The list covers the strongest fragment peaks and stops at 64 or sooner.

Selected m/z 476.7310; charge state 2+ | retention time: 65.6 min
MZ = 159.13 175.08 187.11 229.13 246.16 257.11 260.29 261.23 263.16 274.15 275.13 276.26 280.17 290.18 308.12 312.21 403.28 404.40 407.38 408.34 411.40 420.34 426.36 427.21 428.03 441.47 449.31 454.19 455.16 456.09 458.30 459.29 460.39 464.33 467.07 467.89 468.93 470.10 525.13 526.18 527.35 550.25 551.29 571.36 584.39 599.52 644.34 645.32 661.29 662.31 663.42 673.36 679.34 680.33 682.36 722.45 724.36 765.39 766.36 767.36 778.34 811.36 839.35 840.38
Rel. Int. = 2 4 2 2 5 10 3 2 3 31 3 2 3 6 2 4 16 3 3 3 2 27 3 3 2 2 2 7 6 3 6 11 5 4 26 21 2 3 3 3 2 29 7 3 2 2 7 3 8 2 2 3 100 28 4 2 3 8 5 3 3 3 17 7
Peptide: IC(+57.02)EFLDR, very high, 99%
Modified residues: carbamidomethylation on C2
Elemental formula: C41H65N11O13S
Calculated mass: 951.4484 Da
Error: -1.0 ppm
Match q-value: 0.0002
Peak assignments: {"679.34": "y5", "274.15": "b2", "550.25": "b4 or y4", "680.33": "y5 13C", "420.34": "y6++", "839.35": "y6", "403.28": "y3", "257.11": "b2-NH3", "661.29": "y5-H2O", "840.38": "y6 13C", "290.18": "y2", "246.16": "a2", "175.08": "y1", "404.40": "y3 13C", "778.34": "b6"}

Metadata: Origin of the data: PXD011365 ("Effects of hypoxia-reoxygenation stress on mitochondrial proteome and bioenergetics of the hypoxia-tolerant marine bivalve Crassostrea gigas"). The sample under study is from Magallana gigas. Sample conditions: material: gill mitochondria; extract: phosphoprotein-enriched mitochondrial proteins. The digestion used trypsin. The fragmentation method was CID. Low-resolution MS/MS; allow 0.5 m/z on fragment masses.